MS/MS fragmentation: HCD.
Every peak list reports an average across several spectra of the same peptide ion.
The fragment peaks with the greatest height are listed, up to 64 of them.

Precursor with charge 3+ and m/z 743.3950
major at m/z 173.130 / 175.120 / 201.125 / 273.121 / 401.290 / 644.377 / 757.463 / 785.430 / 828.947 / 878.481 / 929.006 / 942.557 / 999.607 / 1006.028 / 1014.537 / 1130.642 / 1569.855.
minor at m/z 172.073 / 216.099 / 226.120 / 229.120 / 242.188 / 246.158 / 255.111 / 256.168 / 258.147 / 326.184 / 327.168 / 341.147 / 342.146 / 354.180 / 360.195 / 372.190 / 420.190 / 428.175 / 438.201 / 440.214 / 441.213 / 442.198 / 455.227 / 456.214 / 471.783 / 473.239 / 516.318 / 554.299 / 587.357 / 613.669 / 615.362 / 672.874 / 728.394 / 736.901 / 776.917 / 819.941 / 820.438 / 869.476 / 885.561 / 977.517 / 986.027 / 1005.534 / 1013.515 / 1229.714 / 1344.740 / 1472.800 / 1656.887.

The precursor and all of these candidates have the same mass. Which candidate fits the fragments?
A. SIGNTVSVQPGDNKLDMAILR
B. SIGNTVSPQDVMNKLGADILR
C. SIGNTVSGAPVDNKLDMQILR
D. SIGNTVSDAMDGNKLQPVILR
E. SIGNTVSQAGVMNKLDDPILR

SIGNTVSPQDVMNKLGADILR, option B. Per candidate, the matched b and y ions number 14 for A, 27 for B, 17 for C, 14 for D and 15 for E.

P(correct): 0.99
Peaks accounted for:
175.12: y1 +R
401.29: y3 +IL
516.32: y4 +D
587.36: y5 +A
644.38: y6 +G
757.46: y7 +L
885.56: y8 +K
999.61: y9 +N
1130.64: y10 +M
1229.71: y11 +V
615.36: y11^2
1344.74: y12 +D
672.87: y12^2
1472.80: y13 +Q
736.90: y13^2
1569.86: y14 +P
785.43: y14^2
1656.89: y15 +S
828.95: y15^2
878.48: y16^2 +V
929.01: y17^2 +T
986.03: y18^2 +N
1014.54: y19^2 +G
201.13: b2 +SI
258.15: b3 +G
372.19: b4 +N
473.24: b5 +T
728.39: y13-NH3^2
776.92: y14-NH3^2
819.94: y15-H2O^2
820.44: y15-NH3^2
869.48: y16-H2O^2
977.52: y18-NH3^2
1005.53: y19-H2O^2
1006.03: y19-NH3^2
354.18: b4-H2O
455.23: b5-H2O
456.21: b5-NH3
554.30: b6-H2O
173.13: a2
172.07: GN internal
216.10: NT internal
226.12: PQ internal
229.12: DI internal
242.19: KL internal
255.11: GNT-H2O internal
273.12: GNT internal
341.15: PQD internal
428.18: SPQD internal
440.21: PQDV internal
342.15: PQD internal isotope